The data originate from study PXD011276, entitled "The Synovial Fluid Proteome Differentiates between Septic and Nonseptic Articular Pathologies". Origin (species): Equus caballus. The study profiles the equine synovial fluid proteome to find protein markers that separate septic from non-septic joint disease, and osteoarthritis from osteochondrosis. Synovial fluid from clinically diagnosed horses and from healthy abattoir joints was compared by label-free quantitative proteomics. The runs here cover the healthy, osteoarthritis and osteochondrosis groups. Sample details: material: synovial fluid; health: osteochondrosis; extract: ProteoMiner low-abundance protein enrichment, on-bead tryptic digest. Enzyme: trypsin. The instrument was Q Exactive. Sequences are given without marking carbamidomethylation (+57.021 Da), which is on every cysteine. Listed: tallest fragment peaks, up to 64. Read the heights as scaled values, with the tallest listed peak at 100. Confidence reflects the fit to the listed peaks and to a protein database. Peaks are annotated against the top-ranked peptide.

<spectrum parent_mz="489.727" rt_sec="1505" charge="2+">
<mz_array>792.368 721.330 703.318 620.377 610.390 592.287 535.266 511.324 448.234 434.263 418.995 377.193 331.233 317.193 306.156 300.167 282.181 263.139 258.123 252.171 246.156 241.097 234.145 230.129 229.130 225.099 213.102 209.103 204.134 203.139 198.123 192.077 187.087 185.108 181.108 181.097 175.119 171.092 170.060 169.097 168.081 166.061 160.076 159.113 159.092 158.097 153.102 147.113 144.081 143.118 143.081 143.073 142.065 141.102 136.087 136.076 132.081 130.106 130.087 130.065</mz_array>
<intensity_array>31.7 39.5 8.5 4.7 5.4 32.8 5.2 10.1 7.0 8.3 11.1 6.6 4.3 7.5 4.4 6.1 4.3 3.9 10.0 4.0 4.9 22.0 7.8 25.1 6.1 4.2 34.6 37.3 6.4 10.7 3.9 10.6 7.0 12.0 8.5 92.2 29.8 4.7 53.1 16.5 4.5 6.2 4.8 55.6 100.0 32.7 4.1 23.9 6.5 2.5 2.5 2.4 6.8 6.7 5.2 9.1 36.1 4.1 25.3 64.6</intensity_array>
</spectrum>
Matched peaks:
175.119,y1
246.156,y2
317.193,y3
448.234,y4
535.266,y5
592.287,y6
721.330,y7
792.368,y8
258.123,b2
229.130,y2-NH3
300.167,y3-NH3
703.318,y7-H2O
230.129,a2
159.092,Imm-W
Candidate peptides:
  WAEGSMAAR (99%)
Bond coverage: 8 of 8
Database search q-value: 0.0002
Residues whose order the peaks leave open: none